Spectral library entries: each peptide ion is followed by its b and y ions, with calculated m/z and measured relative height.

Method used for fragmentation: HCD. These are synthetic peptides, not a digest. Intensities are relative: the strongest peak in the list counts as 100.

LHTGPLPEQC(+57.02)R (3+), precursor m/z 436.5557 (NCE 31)
689.304 ... 100% "y(5)"
345.155 ... 59% "y(5) 2+"
592.251 ... 56% "y(4)"
409.219 ... 45% "b(4)"
463.208 ... 40% "y(3)"
251.150 ... 23% "b(2)"
619.356 ... 19% "b(6)"
175.119 ... 17% "y(1)"
506.272 ... 14% "b(5)"
253.640 ... 7% "b(5) 2+"
335.150 ... 6% "y(2)"
352.198 ... 6% "b(3)"

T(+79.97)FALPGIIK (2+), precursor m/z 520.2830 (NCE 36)
527.355 ... 100% "y(5)"
640.439 ... 45% "y(6)"
711.476 ... 44% "y(7)"
858.545 ... 21% "y(8)"
260.197 ... 18% "y(2)"
147.113 ... 16% "y(1)"
430.302 ... 5% "y(4)"
329.090 ... 3% "b(2)"
373.281 ... 3% "y(3)"
264.181 ... 2% "y(5) 2+"
400.127 ... 2% "b(3)"
320.723 ... 1% "y(6) 2+"
429.776 ... 1% "y(8) 2+"

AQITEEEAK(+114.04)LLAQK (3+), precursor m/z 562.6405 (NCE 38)
200.103 ... 100% "b(2)"
346.208 ... 54% "y(3)"
459.293 ... 46% "y(4)"
572.377 ... 40% "y(5)"
147.113 ... 27% "y(1)"
885.552 ... 23% "y(7)"
814.515 ... 19% "y(6)"
1143.637 ... 17% "y(9)"
275.171 ... 16% "y(2)"
1014.594 ... 16% "y(8)"
313.187 ... 8% "b(3)"
1272.679 ... 8% "y(10)"
687.367 ... 5% "y(11) 2+"
1373.727 ... 4% "y(11)"
407.761 ... 3% "y(6) 2+"
443.279 ... 3% "y(7) 2+"
414.235 ... 2% "b(4)"
636.843 ... 2% "y(10) 2+"
507.801 ... 1% "y(8) 2+"
672.320 ... 1% "b(6)"

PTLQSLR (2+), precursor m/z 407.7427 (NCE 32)
717.425 ... 100% "y(6)"
616.378 ... 76% "y(5)"
503.294 ... 37% "y(4)"
175.119 ... 22% "y(1)"
199.108 ... 21% "b(2)"
375.235 ... 16% "y(3)"
288.203 ... 5% "y(2)"
312.192 ... 1% "b(3)"

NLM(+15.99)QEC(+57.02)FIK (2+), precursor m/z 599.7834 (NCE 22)
971.432 ... 100% "y(7)"
486.220 ... 53% "y(7) 2+"
824.397 ... 53% "y(6)"
542.762 ... 46% "y(8) 2+"
228.134 ... 44% "b(2)"
147.113 ... 32% "y(1)"
696.339 ... 21% "y(5)"
567.296 ... 19% "y(4)"
375.170 ... 17% "b(3)"
1052.454 ... 12% "b(8)"
260.197 ... 10% "y(2)"
407.265 ... 8% "y(3)"
632.271 ... 7% "b(5)"
503.228 ... 5% "b(4)"
939.370 ... 5% "b(7)"
792.302 ... 3% "b(6)"
412.702 ... 1% "y(6) 2+"

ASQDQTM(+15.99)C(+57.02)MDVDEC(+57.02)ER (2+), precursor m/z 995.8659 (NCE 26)
708.262 ... 100% "y(5)"
922.357 ... 67% "y(7)"
1213.428 ... 56% "y(9)"
1053.398 ... 40% "y(8)"
1360.464 ... 39% "y(10)"
807.330 ... 38% "y(6)"
464.192 ... 32% "y(3)"
593.235 ... 27% "y(4)"
1461.511 ... 26% "y(11)"
175.119 ... 18% "y(1)"
402.162 ... 18% "b(4)"
631.268 ... 18% "b(6)"
916.831 ... 17% "y(14) 2+"
795.289 ... 16% "y(12) 2+"
1283.470 ... 16% "b(11)"
530.221 ... 8% "b(5)"
938.334 ... 8% "b(8)"
1184.402 ... 8% "b(10)"
1398.497 ... 8% "b(12)"
304.162 ... 7% "y(2)"
778.304 ... 5% "b(7)"
960.347 ... 5% "y(15) 2+"
287.135 ... 4% "b(3)"

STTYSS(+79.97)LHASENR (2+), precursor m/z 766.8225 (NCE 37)
576.274 ... 100% "y(5)"
713.333 ... 93% "y(6)"
289.162 ... 62% "y(2)"
505.237 ... 51% "y(4)"
357.170 ... 47% "y(6) 2+"
175.119 ... 34% "y(1)"
826.417 ... 30% "y(7)"
189.087 ... 18% "b(2)"
290.135 ... 14% "b(3)"
418.204 ... 14% "y(3)"

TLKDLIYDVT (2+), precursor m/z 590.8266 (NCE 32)
962.519 ... 100% "b(8)"
684.429 ... 63% "b(6)"
571.345 ... 49% "b(5)"
120.066 ... 34% "y(1)"
219.134 ... 23% "y(2)"
847.492 ... 18% "b(7)"
458.261 ... 17% "b(4)"
215.139 ... 15% "b(2)"
481.763 ... 9% "b(8) 2+"
343.234 ... 4% "b(3)"
966.514 ... 4% "y(8)"

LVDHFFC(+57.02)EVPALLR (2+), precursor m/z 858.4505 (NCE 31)
1104.587 ... 100% "y(9)"
1251.655 ... 64% "y(10)"
957.519 ... 48% "y(8)"
569.377 ... 44% "y(5)"
694.861 ... 28% "y(11) 2+"
175.119 ... 24% "y(1)"
465.246 ... 23% "b(4)"
752.374 ... 23% "y(12) 2+"
612.314 ... 22% "b(5)"
668.445 ... 20% "y(6)"
797.488 ... 14% "y(7)"
1147.524 ... 14% "b(9)"
759.382 ... 8% "b(6)"
1048.456 ... 8% "b(8)"
1503.741 ... 8% "y(12)"
1388.714 ... 6% "y(11)"
288.203 ... 4% "y(2)"
401.287 ... 4% "y(3)"
801.909 ... 4% "y(13) 2+"
919.413 ... 3% "b(7)"
1602.810 ... 2% "y(13)"